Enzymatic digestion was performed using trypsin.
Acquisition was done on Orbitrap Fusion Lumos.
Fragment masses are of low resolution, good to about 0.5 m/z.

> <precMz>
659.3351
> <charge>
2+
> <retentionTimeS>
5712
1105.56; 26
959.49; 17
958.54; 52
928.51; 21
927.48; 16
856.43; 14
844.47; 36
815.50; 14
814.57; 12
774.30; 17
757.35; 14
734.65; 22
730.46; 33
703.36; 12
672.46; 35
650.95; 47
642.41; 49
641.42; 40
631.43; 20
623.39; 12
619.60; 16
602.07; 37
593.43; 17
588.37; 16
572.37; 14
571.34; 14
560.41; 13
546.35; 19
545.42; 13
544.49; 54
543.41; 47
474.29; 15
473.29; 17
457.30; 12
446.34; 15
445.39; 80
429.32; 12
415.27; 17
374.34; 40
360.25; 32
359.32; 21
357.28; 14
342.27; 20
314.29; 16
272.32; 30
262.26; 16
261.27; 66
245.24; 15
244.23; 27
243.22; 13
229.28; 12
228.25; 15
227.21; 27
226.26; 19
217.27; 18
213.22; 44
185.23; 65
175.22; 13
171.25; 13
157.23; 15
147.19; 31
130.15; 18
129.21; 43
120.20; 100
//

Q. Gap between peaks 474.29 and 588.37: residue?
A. The gap is 114.08, which matches asparagine (N), residue mass 114.04.

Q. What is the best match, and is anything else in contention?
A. DPFNNWVALNK
Certainty: firm

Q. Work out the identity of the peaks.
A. y1 at 147.19, y2 at 261.27, y3 at 374.34, y4 at 445.39, y5 at 544.49, y6 at 730.46, y7 at 844.47, y8 at 958.54, y9 at 1105.56, y10^2+ at 602.07, b2 at 213.22, b3 at 360.25, b4 at 474.29, b5 at 588.37, b6 at 774.30, y1-H2O at 129.21, y2-H2O at 243.22, y2-NH3 at 244.23, y3-NH3 at 357.28, b3-H2O at 342.27, b4-NH3 at 457.30, b5-NH3 at 571.34, b6-NH3 at 757.35, b7-NH3 at 856.43, b8-NH3 at 927.48, a2 at 185.23, Imm-F at 120.20, y5 isotope at 545.42, y8 isotope at 959.49